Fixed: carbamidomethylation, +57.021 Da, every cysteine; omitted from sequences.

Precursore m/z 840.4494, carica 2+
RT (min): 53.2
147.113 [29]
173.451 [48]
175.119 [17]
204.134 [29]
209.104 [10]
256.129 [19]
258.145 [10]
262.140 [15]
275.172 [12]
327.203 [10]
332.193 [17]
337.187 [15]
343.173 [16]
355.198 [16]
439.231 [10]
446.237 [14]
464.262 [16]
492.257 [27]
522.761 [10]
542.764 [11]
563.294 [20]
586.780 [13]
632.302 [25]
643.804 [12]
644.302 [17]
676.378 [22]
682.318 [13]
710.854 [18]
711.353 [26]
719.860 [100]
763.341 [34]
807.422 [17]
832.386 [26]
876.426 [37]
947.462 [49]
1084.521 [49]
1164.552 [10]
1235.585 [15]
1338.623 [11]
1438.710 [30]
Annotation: y1 (147.113); y2 (204.134); y3 (275.172); y4 (332.193); y5 (446.237); y7 (632.302); y8 (763.341); y9 (876.426); y10 (947.462); y11 (1084.521); y11^2+ (542.764); y15 (1438.710); y15^2+ (719.860); y3-17 (258.145); y15-18^2+ (710.854); y15-17^2+ (711.353); internal HA (209.104); internal PGT (256.129); internal PGTV (355.198); internal PGTVH (492.257); internal PGTVHA (563.294)
Sequence: LKPGTVHALMGENGAGK 0.99
Chemical formula: C72H122N22O22S | Theoretical neutral mass: 1678.8825 Da | Share of listed intensity explained: 65% | Organism: Fusobacterium nucleatum | Precursor neutral mass: 1678.884 Da | Stretches of unproven order: L1-K2, P3-V6, G11-E12

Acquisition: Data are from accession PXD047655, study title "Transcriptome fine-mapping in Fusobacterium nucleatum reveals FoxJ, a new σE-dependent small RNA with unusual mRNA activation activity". Sample from Fusobacterium nucleatum subsp. nucleatum ATCC 23726. Enzyme used for proteolysis: trypsin. How were the spectra acquired? On Orbitrap Fusion, using HCD.